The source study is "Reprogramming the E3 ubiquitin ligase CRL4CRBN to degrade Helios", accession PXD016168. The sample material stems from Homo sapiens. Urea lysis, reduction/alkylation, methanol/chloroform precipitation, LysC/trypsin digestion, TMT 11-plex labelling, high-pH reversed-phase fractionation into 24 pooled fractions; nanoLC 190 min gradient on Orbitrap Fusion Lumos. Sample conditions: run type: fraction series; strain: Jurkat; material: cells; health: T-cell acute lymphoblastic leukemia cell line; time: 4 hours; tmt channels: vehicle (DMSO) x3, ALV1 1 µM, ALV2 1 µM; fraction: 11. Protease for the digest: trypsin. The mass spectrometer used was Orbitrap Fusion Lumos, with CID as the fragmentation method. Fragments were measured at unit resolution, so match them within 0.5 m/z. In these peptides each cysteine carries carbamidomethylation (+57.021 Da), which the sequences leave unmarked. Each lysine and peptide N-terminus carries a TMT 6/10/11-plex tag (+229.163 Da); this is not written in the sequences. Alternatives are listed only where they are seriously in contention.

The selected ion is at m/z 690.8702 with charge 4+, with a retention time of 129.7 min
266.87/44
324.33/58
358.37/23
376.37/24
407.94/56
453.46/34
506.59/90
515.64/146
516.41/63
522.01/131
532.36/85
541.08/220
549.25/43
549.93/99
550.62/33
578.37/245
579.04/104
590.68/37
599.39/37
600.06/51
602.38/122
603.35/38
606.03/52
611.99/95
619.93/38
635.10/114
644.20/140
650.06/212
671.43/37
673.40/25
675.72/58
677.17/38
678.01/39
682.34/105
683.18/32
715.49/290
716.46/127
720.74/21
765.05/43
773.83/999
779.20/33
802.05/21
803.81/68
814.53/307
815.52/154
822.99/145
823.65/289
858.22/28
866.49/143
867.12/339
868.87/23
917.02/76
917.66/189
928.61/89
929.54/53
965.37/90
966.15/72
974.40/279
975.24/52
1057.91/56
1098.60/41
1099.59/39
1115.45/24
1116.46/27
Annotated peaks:
* 376.37 = y1 +K
* 532.36 = y2 +R
* 522.01 = y6 2+
* 635.10 = y8 2+ +IL
* 773.83 = y10 2+ +YN
* 822.99 = y11 2+ +V
* 866.49 = y12 2+ +S
* 917.02 = y13 2+ +T
* 611.99 = y13 3+
* 974.40 = y14 2+ +N
* 650.06 = y14 3+
* 602.38 = b3 +QED
* 715.49 = b4 +L
* 814.53 = b5 +V
* 1098.60 = b8-H2O
* 578.37 = y12 3+ or y7 2+
* 928.61 = b6 or b14 2+
* 603.35 = b3 M+1
* 716.46 = b4 M+1
* 815.52 = b5 M+1
Shortlist:
- QEDLVNTSVYNILHEEDRK, probability 99%
Elemental formula: C114[13C]8H196N30[15N]2O40; Precursor mass error: +0.8 ppm; Share of listed intensity explained: 54%; Bond coverage: 11 of 18; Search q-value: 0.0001; Source protein: Nuclear receptor coactivator 3 (NCOA3, Q9Y6Q9); Organism: Homo sapiens; Observed mass: 2759.452 Da; Stretches of unproven order: Q1-D3, Y10-N11, H14-D17